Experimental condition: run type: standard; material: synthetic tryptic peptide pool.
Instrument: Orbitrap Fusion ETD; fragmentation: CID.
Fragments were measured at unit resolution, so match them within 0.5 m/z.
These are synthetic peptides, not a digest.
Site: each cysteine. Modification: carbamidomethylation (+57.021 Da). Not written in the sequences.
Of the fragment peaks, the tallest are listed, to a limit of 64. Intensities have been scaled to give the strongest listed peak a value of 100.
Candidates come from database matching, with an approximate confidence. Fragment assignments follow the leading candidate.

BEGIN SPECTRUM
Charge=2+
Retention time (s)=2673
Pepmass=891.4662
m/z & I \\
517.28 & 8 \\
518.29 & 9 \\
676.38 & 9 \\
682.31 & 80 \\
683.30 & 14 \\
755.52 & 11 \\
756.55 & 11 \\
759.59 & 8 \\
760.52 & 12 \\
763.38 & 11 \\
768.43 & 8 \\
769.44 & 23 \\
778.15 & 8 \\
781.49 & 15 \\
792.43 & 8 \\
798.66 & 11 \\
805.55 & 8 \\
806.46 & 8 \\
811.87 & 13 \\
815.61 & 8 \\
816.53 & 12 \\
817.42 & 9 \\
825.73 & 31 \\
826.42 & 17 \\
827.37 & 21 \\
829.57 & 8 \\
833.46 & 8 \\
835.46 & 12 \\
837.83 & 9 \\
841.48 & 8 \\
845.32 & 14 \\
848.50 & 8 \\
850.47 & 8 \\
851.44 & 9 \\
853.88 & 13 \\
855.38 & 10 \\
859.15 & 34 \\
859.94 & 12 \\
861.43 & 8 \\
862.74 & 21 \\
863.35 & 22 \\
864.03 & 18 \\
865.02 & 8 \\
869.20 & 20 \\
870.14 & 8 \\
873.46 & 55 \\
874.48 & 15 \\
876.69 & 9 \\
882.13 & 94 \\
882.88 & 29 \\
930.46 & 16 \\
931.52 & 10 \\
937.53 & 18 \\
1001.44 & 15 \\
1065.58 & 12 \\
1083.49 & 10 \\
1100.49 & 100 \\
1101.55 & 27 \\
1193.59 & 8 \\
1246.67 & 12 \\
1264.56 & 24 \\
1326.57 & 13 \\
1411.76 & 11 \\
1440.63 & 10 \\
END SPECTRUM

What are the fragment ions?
{"y7": 682.31, "y8 +V": 781.49, "y9 +R": 937.53, "y10 +Q": 1065.58, "y11 +Q": 1193.59, "y12 +A": 1264.56, "y13 +F": 1411.76, "b4": 518.29, "b7 +AQQ": 845.32, "b8 +R": 1001.44, "b9 +V": 1100.49, "b11 +PE": 1326.57, "b13 +GG": 1440.63, "b15²⁺ +PL": 825.73, "y12-H2O": 1246.67, "b7-H2O": 827.37, "b9-NH3": 1083.49, "y8-H2O or y14²⁺": 763.38, "precursor-H2O²⁺": 882.13, "y7 13C": 683.30, "b9 13C": 1101.55}

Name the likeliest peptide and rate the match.
CPLFAQQRVPEGGPLL
Match confidence: fairly confident, 90%

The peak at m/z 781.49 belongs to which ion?
m/z 781.49 is identified as y8, representing the last 8 residues (VPEGGPLL), charge 1+.

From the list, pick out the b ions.
b4, b7, b8, b9, b11, b13 and b15.

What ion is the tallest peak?
The ion b9 accounts for m/z 1100.49: the first 9 residues (CPLFAQQRV), charge 1+.